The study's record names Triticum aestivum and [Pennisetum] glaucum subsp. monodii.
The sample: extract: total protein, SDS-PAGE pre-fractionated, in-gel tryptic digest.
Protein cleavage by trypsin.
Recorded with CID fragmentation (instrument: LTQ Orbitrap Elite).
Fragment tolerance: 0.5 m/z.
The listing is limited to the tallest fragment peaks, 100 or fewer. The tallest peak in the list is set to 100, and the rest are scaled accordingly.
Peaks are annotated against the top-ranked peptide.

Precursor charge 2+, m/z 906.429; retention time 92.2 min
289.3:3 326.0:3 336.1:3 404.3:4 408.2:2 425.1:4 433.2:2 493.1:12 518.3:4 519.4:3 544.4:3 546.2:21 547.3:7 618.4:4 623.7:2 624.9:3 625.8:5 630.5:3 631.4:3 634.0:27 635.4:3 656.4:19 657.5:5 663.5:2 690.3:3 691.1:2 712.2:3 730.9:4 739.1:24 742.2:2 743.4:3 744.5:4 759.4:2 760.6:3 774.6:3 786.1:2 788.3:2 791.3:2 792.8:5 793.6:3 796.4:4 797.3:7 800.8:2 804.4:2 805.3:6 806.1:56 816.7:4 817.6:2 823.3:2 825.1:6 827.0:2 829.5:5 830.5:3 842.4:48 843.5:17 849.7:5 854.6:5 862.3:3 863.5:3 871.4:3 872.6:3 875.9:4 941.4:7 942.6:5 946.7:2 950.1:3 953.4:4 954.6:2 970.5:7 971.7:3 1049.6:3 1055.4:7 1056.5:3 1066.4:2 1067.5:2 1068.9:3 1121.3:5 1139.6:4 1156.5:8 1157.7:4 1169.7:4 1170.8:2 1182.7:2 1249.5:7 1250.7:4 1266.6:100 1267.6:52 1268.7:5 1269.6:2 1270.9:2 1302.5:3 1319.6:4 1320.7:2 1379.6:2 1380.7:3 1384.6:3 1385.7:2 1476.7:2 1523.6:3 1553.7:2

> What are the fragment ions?
289.3 -> y2, 336.1 -> b3, 433.2 -> b4, 493.1 -> y4, 518.3 -> a5, 546.2 -> b5, 547.3 -> b5 iso1, 634.0 -> y10^2+, 656.4 -> y5, 657.5 -> y5 iso1, 690.3 -> y11^2+, 739.1 -> y12^2+, 842.4 -> y6, 843.5 -> y6 iso1, 871.4 -> b8, 941.4 -> y7, 942.6 -> y7 iso1, 953.4 -> b9-NH3, 970.5 -> b9, 971.7 -> b9 iso1, 1055.4 -> y8, 1056.5 -> y8 iso1, 1156.5 -> b10, 1157.7 -> b10 iso1, 1266.6 -> y10, 1267.6 -> y10 iso1, 1302.5 -> b11-NH3, 1319.6 -> b11, 1320.7 -> b11 iso1, 1379.6 -> y11, 1476.7 -> y12, 1523.6 -> b13

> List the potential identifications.
YGDPLPNNVWYGFNR
Confidence: almost certain